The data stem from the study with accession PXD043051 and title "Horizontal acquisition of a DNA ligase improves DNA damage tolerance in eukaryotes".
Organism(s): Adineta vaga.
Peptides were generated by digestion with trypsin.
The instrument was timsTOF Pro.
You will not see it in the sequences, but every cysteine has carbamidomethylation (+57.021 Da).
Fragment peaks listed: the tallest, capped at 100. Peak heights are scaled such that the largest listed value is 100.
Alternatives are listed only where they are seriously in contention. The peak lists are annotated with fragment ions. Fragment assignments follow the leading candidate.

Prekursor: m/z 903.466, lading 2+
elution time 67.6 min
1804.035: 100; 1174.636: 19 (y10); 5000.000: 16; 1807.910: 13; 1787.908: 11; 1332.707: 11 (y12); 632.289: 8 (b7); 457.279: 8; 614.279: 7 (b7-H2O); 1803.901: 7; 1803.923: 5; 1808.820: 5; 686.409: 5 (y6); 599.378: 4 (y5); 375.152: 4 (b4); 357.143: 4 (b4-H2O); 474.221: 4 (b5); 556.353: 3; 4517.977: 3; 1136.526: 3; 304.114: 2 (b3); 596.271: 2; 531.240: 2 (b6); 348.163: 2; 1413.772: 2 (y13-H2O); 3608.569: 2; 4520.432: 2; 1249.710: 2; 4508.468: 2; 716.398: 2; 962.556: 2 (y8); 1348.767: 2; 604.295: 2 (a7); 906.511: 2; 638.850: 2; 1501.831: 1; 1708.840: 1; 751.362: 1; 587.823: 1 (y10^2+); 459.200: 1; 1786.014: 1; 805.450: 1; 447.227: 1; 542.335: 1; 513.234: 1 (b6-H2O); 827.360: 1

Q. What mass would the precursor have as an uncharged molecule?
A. Using (m/z − 1.00728) × 2, the mass is 1804.917 Da.

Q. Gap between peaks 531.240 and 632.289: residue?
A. A gap of 101.049 fits threonine (T), residue mass 101.048.

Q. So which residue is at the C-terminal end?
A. K = lysine.

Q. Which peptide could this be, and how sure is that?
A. SDTAVGTPDYISPEILK
Confidence: 99%